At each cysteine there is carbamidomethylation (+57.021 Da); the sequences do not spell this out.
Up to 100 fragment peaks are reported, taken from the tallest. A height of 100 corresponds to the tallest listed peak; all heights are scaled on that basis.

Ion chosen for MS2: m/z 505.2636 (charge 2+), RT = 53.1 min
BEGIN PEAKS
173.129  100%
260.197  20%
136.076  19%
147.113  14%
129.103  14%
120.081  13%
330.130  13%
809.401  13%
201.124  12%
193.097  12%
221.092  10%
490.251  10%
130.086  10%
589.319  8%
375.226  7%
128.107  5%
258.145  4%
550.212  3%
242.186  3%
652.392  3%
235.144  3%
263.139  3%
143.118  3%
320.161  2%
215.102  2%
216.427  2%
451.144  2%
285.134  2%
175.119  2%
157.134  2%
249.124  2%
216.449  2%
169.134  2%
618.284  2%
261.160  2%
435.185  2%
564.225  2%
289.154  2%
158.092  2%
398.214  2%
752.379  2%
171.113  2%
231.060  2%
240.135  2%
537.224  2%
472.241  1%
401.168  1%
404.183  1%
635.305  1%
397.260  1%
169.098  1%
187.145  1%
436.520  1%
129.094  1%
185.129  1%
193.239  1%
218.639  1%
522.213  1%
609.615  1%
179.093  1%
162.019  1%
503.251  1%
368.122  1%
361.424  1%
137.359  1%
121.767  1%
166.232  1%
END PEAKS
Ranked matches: {"SLGYVDDLK": "99%"}
Modified residues: none | Molecular formula: C45H72N10O16 | Theoretical neutral mass: 1008.5128 Da | Explained intensity: 79% | Bond coverage: 7 of 8 | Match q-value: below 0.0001 | Protein match: GTPase Era (era, B4F046) | Precursor neutral mass: 1008.513 Da
Peak labels:
147.113,y1
260.197,y2
375.226,y3
490.251,y4
589.319,y5
752.379,y6
809.401,y7
201.124,b2
258.145,b3
635.305,b6
129.103,y1-18
130.086,y1-17
242.186,y2-18
472.241,y4-18
240.135,b3-18
173.129,a2
143.118,int(LG-28)
171.113,int(LG)
193.097,int(GY-28)
215.102,int(VD)
221.092,int(GY)
231.060,int(DD)
235.144,int(YV-28)
263.139,int(YV)
320.161,int(GYV)
330.130,int(VDD)
435.185,int(GYVD)
136.076,imm Y

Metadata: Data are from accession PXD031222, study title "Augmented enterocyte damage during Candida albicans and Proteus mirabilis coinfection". The study covers Candida albicans and Proteus mirabilis HI4320. Experimental condition: strain: HI4320; medium: KBM cell culture medium; treatment: none (unconditioned medium); time: 5 h. The peptides come from proteins digested with trypsin. MS/MS acquired on Q Exactive HF.